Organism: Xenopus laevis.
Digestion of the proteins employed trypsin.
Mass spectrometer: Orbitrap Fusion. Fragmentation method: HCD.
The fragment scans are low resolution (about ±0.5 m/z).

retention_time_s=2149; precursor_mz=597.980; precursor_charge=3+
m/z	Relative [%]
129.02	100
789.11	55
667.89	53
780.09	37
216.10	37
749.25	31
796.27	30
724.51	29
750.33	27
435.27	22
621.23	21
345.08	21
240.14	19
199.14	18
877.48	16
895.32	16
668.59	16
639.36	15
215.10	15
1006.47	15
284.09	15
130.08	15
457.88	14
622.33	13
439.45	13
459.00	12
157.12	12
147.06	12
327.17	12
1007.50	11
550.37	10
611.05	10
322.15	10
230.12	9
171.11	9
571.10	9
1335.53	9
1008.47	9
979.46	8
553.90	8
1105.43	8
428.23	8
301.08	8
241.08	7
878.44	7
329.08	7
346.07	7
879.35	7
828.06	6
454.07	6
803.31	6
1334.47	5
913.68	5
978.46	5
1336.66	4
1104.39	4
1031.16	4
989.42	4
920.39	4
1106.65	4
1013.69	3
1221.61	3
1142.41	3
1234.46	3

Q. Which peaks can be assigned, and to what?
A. {"y2": 322.15, "y3": 435.27, "y4": 550.37, "y5": 621.23, "y6": 749.25, "y7": 877.48, "y8": 1006.47, "y9": 1105.43, "y10++": 611.05, "y11++": 639.36, "y12": 1334.47, "y12++": 667.89, "y13++": 724.51, "y14++": 789.11, "b2": 216.10, "b3": 345.08, "y1-H2O": 157.12, "y8-NH3": 989.42, "y14-H2O++": 780.09, "b3-H2O": 327.17, "y7++ or y12-H2O+++": 439.45, "y7 isotope": 878.44, "y8 isotope": 1007.50}

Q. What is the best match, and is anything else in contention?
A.
1. SKEIGGDVEKQADLFR [99%]

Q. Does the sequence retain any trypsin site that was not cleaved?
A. Missed after K2 and K10; count 2.